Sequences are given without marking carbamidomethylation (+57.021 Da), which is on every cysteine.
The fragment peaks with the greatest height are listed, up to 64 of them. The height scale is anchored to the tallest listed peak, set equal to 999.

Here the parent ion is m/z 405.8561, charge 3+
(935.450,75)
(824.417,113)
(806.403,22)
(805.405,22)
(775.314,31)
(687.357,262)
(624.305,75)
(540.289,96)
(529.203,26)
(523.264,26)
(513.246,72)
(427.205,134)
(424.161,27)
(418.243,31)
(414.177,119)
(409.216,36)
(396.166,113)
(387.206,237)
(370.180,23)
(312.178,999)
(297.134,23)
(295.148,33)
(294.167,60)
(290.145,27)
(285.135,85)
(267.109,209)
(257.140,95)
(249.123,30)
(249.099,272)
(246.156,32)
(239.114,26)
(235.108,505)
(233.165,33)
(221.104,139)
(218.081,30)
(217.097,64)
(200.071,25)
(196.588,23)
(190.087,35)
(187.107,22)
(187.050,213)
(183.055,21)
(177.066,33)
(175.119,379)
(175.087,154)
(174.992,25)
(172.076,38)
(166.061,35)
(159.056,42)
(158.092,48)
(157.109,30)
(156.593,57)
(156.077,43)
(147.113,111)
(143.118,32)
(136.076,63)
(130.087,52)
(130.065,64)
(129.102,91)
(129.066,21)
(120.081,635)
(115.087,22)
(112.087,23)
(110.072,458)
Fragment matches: y1 +R (175.119), y2 +H (312.178), y2++ (156.593), y3 +D (427.205), y4 +I (540.289), y5 +F (687.357), y6 +H (824.417), b4 (529.203), y1-H2O (157.109), y1-NH3 (158.092), y2-H2O (294.167), y2-NH3 (295.148), y4-NH3 (523.264), y6-H2O (806.403), y7-H2O (935.450), a2 (235.108), internal EH-CO (239.114), internal EH-H2O (249.099), internal HF-CO (257.140), internal EH (267.109), internal HF (285.135), internal FEH-H2O (396.166), internal FEH (414.177), internal HFID (513.246), H immonium (110.072), R-NH3 immonium (112.087), F immonium (120.081)
Peptide call: DFEHFIDHR
How sure: 0.50
Alternative assignments: DFEHFLDHR (prob. 0.50)

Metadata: The study's record names Spodoptera frugiperda and Trichoplusia ni. Recorded for this sample: strain: Sf21; material: cells; extract: tryptic peptides, high pH reversed-phase prefractionated; method: MaxQuant Andromeda peak list, HCD FTMS. Digest: trypsin. These are deconvoluted peaks, so an ion of higher charge, the precursor included, can appear at its 1+ m/z.